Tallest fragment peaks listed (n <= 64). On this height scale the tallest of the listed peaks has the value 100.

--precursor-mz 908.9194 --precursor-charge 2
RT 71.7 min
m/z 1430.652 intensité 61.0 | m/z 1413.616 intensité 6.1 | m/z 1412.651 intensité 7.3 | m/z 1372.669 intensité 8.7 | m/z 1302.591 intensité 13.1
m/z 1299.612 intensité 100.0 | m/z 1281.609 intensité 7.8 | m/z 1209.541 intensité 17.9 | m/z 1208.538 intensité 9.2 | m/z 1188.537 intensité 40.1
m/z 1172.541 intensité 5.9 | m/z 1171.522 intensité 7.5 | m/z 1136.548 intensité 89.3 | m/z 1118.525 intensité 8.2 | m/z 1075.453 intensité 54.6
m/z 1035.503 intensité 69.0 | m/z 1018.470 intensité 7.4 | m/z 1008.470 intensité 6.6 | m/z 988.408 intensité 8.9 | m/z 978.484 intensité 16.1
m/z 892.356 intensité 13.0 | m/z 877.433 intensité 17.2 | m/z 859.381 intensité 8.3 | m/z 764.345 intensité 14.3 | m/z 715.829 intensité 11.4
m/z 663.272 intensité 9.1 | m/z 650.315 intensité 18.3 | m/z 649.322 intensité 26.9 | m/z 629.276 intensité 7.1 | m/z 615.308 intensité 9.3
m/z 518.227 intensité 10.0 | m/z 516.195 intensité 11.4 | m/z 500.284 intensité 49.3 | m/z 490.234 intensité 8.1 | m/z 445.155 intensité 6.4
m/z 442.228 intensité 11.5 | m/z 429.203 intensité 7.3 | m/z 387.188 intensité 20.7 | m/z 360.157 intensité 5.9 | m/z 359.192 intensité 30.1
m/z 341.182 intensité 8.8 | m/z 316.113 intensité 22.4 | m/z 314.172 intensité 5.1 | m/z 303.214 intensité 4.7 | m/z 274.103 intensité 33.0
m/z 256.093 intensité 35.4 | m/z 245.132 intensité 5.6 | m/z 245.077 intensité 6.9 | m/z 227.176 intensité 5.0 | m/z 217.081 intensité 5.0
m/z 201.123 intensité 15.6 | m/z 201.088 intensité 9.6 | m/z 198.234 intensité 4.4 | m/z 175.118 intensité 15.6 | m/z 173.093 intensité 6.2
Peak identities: 303.214 (y2 +RK), 649.322 (y4 +C(+57.02)W), 764.345 (y5 +D), 877.433 (y6 +L), 978.484 (y7 +T), 1035.503 (y8 +G), 1136.548 (y9 +T), 1299.612 (y10 +Y), 650.315 (y10++), 1430.652 (y11 +M), 715.829 (y11++), 274.103 (b3 +GTD), 387.188 (b4 +I), 518.227 (b5 +M), 1018.470 (y8-NH3), 1281.609 (y10-H2O), 1412.651 (y11-H2O), 1413.616 (y11-NH3), 256.093 (b3-H2O), 359.192 (a4), 490.234 (a5), 217.081 (TD internal), 245.132 (IM internal), 360.157 (DIM internal)
Possible peptides: {"GTDIMYTGTLDC(+57.02)WRK": "99%"}
Elemental formula: C78H121N21O25S2
Calculated monoisotopic mass: 1815.8284 Da
Error: -2.3 ppm
Bond coverage: 10 of 14
Source protein: ADP/ATP translocase 2 (SLC25A5, P05141)
Organism: Homo sapiens
Neutral mass: 1815.824 Da
Order not fixed by the main ion series: G1-D3, C12-W13, R14-K15
Probably mixed in: AEDEALLSEEDDPIDR [z=2] - 175.118 (y1), 201.088 (b2), 316.113 (b3), 445.155 (b4), 500.284 (y4), 516.195 (b5), 615.308 (y5), 629.276 (b6), 859.381 (y7), 1075.453 (y9), 1188.537 (y10)

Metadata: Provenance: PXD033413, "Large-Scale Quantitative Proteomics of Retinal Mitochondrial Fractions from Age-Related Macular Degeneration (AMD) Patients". The sample comes from Homo sapiens. Experimental condition: material: retinal pigment epithelium, organelle-enriched fraction; clinical group: early AMD (Minnesota Grading System stage 2). Digestion protease: trypsin. Instrument of acquisition: Orbitrap Fusion Lumos.